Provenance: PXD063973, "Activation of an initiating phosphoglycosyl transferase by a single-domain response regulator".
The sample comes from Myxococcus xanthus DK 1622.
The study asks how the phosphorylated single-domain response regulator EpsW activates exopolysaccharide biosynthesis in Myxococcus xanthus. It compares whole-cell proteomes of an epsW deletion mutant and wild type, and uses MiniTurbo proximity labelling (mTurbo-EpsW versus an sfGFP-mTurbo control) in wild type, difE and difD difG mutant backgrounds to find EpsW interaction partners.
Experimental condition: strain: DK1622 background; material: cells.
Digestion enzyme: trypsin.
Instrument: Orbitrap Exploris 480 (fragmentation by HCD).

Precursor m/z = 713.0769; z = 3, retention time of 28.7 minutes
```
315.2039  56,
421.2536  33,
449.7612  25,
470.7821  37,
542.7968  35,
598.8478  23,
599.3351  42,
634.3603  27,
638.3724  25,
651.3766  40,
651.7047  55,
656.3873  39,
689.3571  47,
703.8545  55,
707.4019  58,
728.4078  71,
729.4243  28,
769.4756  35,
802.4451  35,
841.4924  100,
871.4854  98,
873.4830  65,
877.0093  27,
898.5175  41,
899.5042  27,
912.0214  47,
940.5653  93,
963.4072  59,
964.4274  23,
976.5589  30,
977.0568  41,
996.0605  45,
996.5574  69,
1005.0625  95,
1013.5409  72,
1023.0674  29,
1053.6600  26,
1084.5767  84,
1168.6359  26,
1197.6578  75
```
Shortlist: {"KGPIFANIVLADEINRAPAK": "99%"}
Modifications: none | Error: +1.6 ppm | Bonds covered: 13 of 19 | Protein: ATPase, AAA family (MXAN_5666, Q1D0L9) | Protein positions: 106-125 | Protein's organism: Myxococcus xanthus
Labelled peaks:
* 315.2039 = y3
* 656.3873 = y6
* 769.4756 = y7
* 898.5175 = y8
* 449.7612 = y8^2+
* 1013.5409 = y9
* 1084.5767 = y10
* 542.7968 = y10^2+
* 1197.6578 = y11
* 599.3351 = y11^2+
* 871.4854 = y16^2+
* 976.5589 = y18^2+
* 651.3766 = y18^3+
* 1005.0625 = y19^2+
* 728.4078 = b7
* 841.4924 = b8
* 421.2536 = b8^2+
* 940.5653 = b9
* 470.7821 = b9^2+
* 1053.6600 = b10
* 912.0214 = b17^2+
* 996.0605 = b19^2+
* 996.5574 = y19-17^2+
* 707.4019 = p-17^3+
* 977.0568 = y18^2+ isotope
Apparently also in the isolation window: KGQVLAALDASNVAISVEQAR/3 at m/z 714.06, with y6 689.3571, y7 802.4451, y8 873.4830, b12 1168.6359